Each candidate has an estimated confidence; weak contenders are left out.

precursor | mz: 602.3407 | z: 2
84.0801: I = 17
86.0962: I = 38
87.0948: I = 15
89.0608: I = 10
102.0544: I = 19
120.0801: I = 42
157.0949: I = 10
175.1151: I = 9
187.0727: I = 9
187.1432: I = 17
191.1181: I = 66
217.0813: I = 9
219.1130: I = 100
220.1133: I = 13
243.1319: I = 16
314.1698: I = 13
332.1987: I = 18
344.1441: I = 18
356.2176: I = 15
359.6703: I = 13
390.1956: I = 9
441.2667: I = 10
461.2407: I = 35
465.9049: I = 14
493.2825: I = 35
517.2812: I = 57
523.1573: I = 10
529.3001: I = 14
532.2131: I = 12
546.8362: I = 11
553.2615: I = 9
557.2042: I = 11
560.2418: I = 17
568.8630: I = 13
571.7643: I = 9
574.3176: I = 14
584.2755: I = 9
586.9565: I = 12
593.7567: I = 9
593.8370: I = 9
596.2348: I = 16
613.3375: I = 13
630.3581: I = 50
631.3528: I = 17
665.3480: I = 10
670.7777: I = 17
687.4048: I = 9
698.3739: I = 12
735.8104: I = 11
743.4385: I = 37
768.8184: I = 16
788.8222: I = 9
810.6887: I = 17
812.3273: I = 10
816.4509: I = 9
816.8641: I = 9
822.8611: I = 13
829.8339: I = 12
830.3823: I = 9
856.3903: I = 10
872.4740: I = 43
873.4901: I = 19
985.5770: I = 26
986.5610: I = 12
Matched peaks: 517.2812 y4, 630.3581 y5 +L, 743.4385 y6 +L, 872.4740 y7 +E, 985.5770 y8 +L, 493.2825 y8 2+, 219.1130 b2 +AF, 332.1987 b3 +L, 461.2407 b4 +E, 574.3176 b5 +L, 687.4048 b6 +L, 816.4509 b7 +E, 613.3375 y5-NH3, 191.1181 a2, 593.8370 precursor-NH3 2+, 243.1319 int. LE, 356.2176 int. LEL, 86.0962 imm L/I, 102.0544 imm E, 120.0801 imm F
Best candidate: AFLELLENVR
Assignment confidence: 99%
Lower-ranked matches: none
Mods: none
Chemical formula: C55H90N14O16
Theoretical neutral mass: 1202.6659 Da
Precursor error: +0.8 ppm
Intensity explained: 55%
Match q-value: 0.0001
Protein match: Large ribosomal subunit protein uL22 (rpl22P, I3R7Q4)
Taxon: Haloferax mediterranei
Stretches of unproven order: A1-F2, N8-R10

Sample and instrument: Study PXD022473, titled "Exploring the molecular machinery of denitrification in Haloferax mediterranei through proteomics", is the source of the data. The analysed material came from Haloferax mediterranei ATCC 33500. Sample conditions: strain: R-4 (ATCC 33500); material: membrane fraction (detergent micelles); genotype: wild type; treatment: anaerobic with 50 mM nitrate (denitrifying); time: 6 days anaerobic incubation; medium: 20% salt water with 0.5% yeast extract; extract: Triton X-100 solubilised membrane proteins; method: reversed-phase peptide LC, positive ESI QTOF, Auto MS/MS. Proteins were digested with trypsin. Frag. method: CID.